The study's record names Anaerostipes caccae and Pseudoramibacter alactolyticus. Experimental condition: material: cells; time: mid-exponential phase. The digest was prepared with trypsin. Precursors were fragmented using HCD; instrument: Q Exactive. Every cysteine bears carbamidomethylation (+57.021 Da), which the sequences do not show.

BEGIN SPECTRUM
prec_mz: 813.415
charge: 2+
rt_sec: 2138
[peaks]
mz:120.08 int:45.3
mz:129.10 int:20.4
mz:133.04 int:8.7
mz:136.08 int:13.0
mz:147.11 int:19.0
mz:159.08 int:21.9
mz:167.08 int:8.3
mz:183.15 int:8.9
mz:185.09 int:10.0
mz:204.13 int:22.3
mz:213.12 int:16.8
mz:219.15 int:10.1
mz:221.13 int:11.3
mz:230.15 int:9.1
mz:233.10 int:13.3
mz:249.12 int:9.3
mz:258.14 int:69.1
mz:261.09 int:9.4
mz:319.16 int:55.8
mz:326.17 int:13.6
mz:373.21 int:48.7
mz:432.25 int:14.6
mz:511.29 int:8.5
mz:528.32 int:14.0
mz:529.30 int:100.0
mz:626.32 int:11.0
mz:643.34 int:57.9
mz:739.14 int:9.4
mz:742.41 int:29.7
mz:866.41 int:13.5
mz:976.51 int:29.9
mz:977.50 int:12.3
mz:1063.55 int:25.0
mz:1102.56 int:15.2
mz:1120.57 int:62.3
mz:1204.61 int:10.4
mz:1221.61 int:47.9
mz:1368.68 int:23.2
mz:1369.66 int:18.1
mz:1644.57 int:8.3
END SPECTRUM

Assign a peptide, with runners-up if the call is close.
TGVFTGSYAVNPIN(deam)GK
ID confidence: confident, 99%

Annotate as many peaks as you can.
immonium F 120.08
y1-H2O 129.10
immonium Y 136.08
y1 147.11
b2 159.08
y2 204.13
int. FT-CO 221.13
a3 230.15
int. FT 249.12
b3 258.14
y3 319.16
int. PIN(deam) 326.17
y4 432.25
y5 529.30
y6-NH3 626.32
y6 643.34
y7 742.41
b9-H2O 866.41
y9 976.51
y10 1063.55
y11-H2O 1102.56
y11 1120.57
y12 1221.61
y13 1368.68